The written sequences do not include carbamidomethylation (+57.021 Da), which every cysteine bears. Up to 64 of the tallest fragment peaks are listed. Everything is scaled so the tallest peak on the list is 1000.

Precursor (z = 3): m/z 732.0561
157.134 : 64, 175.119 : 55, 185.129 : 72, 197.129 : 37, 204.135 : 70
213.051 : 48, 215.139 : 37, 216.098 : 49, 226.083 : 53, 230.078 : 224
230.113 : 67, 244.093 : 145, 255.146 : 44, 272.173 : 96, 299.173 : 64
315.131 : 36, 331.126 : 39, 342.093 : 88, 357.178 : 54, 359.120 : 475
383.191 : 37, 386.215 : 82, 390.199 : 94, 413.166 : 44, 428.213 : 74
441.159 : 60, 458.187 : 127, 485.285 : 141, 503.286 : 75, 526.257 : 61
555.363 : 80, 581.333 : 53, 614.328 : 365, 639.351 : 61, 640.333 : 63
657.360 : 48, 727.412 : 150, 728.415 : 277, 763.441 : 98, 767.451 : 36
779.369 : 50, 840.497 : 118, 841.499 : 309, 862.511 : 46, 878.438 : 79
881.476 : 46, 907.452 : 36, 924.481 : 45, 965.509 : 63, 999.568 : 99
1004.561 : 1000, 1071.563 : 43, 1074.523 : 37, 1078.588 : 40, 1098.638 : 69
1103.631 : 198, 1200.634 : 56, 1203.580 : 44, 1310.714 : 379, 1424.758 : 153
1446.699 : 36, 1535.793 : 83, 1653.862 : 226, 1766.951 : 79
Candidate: LANEITQNPDVHVFIIGEGK [confident]
Mods: none
Formula: C98H156N26O31
Calculated monoisotopic mass: 2193.1430 Da
Explained intensity: 28%
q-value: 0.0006
Observed mass: 2193.146 Da
Order not shown by the fragments: L1-A2, T6-Q7, P9-D10, F14-I15, G17-E18, G19-K20
Assignments:
mz,ion
157.134,a2
185.129,b2
204.135,y2
226.083,int(GEG-H2O)
244.093,int(GEG)
299.173,b3
315.131,int(ANE)
357.178,int(NEI)
390.199,y4
428.213,b4
503.286,y5
763.441,y7
862.511,y8
999.568,y9
1098.638,y10
1310.714,y12
1424.758,y13
1535.793,y14-NH3
1653.862,y15
1766.951,y16

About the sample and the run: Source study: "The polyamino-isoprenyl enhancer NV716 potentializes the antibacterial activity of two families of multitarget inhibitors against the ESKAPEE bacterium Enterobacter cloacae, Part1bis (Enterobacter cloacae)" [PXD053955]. Organism: Enterobacter cloacae. The protease used was trypsin. The experiment used Q Exactive Plus as its mass spectrometer. These are deconvoluted peaks, so an ion of higher charge, the precursor included, can appear at its 1+ m/z.